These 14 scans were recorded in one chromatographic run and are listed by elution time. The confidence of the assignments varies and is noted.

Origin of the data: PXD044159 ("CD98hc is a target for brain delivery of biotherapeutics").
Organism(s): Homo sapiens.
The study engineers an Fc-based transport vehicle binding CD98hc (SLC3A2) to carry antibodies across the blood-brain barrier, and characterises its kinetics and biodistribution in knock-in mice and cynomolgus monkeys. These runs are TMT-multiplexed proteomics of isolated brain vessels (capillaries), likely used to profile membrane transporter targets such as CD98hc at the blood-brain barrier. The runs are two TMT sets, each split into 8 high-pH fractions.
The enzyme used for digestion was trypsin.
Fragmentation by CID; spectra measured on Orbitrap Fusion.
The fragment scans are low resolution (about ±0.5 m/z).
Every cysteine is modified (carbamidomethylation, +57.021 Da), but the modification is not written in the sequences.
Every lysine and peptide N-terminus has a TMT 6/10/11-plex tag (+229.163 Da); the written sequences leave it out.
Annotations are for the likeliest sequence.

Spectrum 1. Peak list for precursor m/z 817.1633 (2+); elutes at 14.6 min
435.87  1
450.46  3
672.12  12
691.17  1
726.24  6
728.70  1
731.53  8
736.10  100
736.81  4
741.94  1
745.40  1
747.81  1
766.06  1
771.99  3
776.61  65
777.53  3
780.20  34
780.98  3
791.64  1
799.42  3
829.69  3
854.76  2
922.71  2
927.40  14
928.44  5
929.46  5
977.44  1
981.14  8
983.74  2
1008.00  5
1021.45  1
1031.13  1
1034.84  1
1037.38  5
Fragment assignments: none made
Sequences that fit: no reliable match

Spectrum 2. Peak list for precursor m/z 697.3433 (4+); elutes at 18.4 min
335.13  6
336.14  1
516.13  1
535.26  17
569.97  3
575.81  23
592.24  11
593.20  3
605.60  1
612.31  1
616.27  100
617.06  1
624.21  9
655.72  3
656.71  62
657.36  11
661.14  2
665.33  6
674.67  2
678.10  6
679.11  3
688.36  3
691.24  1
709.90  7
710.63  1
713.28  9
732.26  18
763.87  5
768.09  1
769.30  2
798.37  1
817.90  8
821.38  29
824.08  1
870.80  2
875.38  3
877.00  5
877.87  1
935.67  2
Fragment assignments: none made
Sequences that fit: none found

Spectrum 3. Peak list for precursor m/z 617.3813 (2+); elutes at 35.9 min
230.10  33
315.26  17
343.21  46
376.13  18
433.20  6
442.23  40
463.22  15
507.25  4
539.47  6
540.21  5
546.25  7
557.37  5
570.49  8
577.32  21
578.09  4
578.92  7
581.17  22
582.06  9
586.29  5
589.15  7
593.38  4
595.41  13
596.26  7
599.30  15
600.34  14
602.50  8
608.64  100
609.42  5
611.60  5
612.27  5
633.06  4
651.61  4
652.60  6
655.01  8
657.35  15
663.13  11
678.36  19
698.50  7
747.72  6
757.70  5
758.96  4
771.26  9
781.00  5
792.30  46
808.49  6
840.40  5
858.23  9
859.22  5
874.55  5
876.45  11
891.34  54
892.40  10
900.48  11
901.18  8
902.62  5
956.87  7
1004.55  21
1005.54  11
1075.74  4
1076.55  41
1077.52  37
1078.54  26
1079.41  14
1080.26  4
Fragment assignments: none made
Sequences that fit: none found

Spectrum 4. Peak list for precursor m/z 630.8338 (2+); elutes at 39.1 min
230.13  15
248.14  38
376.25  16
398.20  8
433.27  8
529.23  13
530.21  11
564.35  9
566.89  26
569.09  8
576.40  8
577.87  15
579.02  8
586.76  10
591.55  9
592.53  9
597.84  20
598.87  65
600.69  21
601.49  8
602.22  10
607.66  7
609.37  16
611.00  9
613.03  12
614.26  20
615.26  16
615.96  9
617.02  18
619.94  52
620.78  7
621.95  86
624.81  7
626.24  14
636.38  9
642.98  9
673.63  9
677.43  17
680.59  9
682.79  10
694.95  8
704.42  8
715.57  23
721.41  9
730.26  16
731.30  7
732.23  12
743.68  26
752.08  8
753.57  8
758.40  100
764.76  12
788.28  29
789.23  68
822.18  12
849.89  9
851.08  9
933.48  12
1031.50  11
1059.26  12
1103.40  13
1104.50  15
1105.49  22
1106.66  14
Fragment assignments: none made
Sequences that fit: no confident match

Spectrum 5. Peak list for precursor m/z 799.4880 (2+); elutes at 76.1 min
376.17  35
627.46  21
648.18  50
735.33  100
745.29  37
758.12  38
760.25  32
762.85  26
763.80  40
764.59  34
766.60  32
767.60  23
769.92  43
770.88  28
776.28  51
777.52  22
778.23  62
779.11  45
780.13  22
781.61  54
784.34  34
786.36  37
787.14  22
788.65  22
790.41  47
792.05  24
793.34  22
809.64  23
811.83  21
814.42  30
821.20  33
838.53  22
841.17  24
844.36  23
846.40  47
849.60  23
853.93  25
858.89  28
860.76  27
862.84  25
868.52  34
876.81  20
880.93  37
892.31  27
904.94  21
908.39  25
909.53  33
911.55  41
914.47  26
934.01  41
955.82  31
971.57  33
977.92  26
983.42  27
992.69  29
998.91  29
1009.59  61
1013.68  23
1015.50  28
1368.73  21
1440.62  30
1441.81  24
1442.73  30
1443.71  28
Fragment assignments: none made
Sequences that fit: unknown

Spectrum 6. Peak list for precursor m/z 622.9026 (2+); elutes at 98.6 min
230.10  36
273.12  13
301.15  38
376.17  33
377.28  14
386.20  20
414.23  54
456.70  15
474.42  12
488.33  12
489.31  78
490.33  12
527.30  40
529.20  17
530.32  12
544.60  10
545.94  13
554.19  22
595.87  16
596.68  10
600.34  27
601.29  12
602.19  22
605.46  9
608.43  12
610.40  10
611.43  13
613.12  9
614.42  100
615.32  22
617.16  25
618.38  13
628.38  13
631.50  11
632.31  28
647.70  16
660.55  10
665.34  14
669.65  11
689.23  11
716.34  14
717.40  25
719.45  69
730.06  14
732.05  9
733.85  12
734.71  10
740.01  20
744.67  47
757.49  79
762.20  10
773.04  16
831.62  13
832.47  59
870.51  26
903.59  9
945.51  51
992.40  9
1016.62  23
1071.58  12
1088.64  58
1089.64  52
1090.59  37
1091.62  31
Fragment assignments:
m/z 376.17: y1
m/z 386.20: a2
m/z 414.23: b2
m/z 489.31: y2
m/z 490.33: y2 13C
m/z 529.20: b3
m/z 600.34: y3-NH3 or a4
m/z 610.40: b4-H2O
m/z 617.16: y3
m/z 628.38: b4
m/z 716.34: y4
m/z 831.62: y5
Sequences that fit:
- IADVQIK: 0.35
- ALDLNLK: 0.20

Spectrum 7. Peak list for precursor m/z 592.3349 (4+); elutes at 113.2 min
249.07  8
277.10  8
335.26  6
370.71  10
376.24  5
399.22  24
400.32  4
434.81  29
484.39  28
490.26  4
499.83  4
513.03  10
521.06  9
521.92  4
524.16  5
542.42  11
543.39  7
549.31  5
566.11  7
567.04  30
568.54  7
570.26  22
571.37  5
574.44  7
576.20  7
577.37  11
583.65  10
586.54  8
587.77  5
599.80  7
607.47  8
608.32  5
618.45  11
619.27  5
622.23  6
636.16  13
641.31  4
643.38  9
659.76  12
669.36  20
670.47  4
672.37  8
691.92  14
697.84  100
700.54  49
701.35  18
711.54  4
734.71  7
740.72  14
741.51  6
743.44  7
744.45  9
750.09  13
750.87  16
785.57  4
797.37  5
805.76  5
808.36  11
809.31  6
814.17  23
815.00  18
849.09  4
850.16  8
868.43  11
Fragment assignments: none made
Sequences that fit: not identified

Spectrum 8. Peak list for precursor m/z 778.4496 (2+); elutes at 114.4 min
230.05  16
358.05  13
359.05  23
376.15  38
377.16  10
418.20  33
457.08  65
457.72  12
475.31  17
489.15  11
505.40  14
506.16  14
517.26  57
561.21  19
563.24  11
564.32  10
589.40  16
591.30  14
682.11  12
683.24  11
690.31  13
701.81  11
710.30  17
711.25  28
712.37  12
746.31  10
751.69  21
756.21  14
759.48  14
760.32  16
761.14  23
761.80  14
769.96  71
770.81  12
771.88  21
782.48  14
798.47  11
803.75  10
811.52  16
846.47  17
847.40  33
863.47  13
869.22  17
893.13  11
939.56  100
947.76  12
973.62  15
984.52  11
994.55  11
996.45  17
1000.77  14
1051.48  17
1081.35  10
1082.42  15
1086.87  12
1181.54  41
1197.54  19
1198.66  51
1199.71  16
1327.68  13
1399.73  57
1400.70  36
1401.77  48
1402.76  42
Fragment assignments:
m/z 359.05: b1
m/z 376.15: y1
m/z 377.16: y1 13C
m/z 475.31: y2
m/z 506.16: b2
m/z 563.24: b3
m/z 589.40: y3
m/z 710.30: b4
m/z 759.48: y5
m/z 846.47: y6
m/z 1081.35: b8
m/z 1197.54: y9
Sequences that fit:
- EFGFSGLNVK: 0.90
Molecular formula: C67[13C]8H116N14[15N]2O19
Calculated monoisotopic mass: 1554.8812 Da
Mass error: +2.2 ppm
Explained intensity: 15%
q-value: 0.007

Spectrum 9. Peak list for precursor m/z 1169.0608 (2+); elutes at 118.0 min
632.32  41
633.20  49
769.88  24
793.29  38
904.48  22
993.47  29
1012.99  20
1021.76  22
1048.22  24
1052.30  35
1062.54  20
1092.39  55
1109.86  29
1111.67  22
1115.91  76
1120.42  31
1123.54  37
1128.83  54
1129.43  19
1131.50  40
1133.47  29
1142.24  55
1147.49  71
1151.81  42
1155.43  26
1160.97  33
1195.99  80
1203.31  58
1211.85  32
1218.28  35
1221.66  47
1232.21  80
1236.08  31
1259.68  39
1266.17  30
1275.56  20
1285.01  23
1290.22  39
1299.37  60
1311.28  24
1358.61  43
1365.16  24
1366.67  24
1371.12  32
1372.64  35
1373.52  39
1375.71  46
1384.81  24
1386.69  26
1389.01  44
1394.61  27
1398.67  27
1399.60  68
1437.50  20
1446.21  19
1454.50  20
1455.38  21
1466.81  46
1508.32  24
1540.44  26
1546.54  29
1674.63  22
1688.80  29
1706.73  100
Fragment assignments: none made
Sequences that fit: unassigned

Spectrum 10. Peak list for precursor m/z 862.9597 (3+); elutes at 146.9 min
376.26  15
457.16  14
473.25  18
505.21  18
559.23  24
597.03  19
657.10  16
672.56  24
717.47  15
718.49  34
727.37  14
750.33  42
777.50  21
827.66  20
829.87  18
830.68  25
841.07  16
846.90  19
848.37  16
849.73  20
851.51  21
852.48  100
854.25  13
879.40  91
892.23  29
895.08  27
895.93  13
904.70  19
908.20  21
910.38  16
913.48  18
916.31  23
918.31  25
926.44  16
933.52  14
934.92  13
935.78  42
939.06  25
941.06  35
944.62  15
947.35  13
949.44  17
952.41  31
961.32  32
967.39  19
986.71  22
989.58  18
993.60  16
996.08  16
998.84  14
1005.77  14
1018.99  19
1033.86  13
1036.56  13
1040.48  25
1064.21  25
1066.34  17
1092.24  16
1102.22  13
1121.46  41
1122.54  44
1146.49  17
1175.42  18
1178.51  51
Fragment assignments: none made
Sequences that fit: unassigned

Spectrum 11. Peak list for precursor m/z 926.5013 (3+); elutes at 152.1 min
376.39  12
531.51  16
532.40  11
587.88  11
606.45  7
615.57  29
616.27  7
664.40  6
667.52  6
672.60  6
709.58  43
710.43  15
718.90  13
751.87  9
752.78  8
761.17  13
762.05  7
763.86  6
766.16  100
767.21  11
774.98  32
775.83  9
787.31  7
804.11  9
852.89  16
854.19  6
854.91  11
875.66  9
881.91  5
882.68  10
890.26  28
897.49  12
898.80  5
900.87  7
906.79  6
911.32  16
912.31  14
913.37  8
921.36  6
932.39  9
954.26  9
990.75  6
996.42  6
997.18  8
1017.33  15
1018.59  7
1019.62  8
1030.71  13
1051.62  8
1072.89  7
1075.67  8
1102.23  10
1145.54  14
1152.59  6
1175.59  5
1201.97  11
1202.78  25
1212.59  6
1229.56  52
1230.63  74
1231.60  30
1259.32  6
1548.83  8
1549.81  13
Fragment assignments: none made
Sequences that fit: not identified

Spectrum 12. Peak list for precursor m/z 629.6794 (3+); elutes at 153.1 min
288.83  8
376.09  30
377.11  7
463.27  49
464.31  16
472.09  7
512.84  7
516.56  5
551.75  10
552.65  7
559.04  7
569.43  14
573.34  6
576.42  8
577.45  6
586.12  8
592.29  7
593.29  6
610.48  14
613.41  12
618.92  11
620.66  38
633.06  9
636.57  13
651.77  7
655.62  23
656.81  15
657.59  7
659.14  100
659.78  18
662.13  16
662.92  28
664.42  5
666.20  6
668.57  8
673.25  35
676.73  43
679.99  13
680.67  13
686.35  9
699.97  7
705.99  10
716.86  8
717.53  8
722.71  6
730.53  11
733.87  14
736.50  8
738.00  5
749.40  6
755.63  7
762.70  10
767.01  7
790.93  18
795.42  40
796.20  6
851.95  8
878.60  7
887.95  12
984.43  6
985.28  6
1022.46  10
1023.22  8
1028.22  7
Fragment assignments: none made
Sequences that fit: none found

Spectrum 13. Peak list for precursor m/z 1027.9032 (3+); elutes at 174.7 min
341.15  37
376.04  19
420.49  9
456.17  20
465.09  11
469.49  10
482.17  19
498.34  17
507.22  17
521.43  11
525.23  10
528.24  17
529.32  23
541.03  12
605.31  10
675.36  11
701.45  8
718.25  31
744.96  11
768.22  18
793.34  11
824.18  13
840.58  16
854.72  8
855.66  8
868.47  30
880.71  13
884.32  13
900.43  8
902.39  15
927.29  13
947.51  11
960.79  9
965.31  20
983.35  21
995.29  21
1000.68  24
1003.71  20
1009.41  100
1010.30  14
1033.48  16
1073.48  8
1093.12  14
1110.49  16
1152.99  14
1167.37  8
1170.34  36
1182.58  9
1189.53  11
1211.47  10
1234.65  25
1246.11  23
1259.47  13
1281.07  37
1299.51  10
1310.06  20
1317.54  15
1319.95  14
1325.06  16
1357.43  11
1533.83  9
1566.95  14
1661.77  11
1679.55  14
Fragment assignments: none made
Sequences that fit: no reliable match

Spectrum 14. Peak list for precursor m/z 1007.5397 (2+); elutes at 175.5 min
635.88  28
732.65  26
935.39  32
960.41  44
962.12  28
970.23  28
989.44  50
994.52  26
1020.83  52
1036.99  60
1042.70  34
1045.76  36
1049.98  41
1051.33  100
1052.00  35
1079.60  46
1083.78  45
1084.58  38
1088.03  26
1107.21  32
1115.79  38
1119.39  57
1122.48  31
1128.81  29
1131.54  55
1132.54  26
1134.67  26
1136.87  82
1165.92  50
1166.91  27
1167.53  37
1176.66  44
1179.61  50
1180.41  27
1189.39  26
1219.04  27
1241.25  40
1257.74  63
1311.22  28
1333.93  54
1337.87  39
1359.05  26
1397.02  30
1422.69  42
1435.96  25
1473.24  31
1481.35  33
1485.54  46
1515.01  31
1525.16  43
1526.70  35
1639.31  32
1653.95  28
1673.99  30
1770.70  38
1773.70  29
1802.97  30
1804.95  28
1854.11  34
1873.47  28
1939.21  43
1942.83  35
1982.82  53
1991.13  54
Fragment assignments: none made
Sequences that fit: no peptide assigned